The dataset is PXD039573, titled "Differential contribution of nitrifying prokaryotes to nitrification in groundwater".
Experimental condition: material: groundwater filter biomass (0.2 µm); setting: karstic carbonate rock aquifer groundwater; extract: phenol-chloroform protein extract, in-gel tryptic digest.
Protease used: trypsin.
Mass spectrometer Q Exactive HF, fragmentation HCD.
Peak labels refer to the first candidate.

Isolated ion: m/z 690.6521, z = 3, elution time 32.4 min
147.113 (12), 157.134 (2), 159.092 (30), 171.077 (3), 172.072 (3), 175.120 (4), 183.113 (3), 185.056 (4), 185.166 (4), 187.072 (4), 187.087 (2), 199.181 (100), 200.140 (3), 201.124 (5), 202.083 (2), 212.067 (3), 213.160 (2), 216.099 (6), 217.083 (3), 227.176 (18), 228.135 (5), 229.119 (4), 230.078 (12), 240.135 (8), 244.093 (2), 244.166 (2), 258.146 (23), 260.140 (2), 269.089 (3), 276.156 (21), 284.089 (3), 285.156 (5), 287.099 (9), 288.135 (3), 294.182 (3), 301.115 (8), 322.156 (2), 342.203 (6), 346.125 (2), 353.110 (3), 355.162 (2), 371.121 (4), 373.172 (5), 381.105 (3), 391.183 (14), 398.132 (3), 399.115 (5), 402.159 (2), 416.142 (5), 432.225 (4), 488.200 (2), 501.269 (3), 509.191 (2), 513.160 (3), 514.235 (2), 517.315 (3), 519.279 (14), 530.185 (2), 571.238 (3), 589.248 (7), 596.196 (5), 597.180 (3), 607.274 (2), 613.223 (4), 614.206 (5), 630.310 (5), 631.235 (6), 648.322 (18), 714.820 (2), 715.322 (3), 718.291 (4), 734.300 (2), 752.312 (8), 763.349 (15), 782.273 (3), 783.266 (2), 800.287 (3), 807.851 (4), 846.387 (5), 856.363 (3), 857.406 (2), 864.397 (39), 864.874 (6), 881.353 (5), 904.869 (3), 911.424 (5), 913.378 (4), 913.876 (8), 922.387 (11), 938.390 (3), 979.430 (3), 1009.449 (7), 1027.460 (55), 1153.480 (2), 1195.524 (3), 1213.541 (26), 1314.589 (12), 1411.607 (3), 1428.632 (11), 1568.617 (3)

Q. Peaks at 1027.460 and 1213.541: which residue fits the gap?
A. Observed difference: 186.081. Matching residue: tryptophan (W). Residue mass: 186.079.

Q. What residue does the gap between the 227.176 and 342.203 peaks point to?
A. The distance between the peaks is 115.027, which fits the residue mass of aspartate (D), 115.027.

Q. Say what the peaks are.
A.
147.113	y1
159.092	immonium W
172.072	int NG
187.072	int GE
199.181	a2
201.124	int ID-CO
202.083	int DN-CO
216.099	int NT
217.083	int TD
227.176	b2
229.119	int ID
230.078	int DN
244.093	int EN
258.146	y2-H2O
260.140	y4²⁺
276.156	y2
287.099	int DNG
288.135	int TW
301.115	int NGE
342.203	b3
346.125	int TDE
373.172	y3-H2O
391.183	y3
416.142	int DNGE
488.200	int DEKD
501.269	y4-H2O
509.191	int YTDE
514.235	y8²⁺
519.279	y4
607.274	y9²⁺
630.310	y5-H2O
648.322	y5
714.820	y11²⁺
715.322	y11²⁺ 13C
763.349	y6
807.851	y13²⁺
846.387	y7-H2O
856.363	y14-NH3²⁺
857.406	b8
864.397	y7
864.874	y14²⁺
913.378	y15-H2O²⁺
913.876	y15-NH3²⁺
922.387	y15²⁺
1009.449	y8-H2O
1027.460	y8
1195.524	y9-H2O
1213.541	y9
1314.589	y10
1411.607	y11-NH3
1428.632	y11

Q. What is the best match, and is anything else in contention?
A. {"LIDNGENTWYTDEKDEK": "near certain, 99%"}

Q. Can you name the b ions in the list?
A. b2, b3 and b8.

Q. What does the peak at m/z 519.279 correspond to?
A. The annotation at m/z 519.279 is y4, which stands for the last 4 residues (KDEK), charge 1+.

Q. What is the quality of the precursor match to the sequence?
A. With a calculated m/z of 690.6481, the error comes to +5.8 ppm.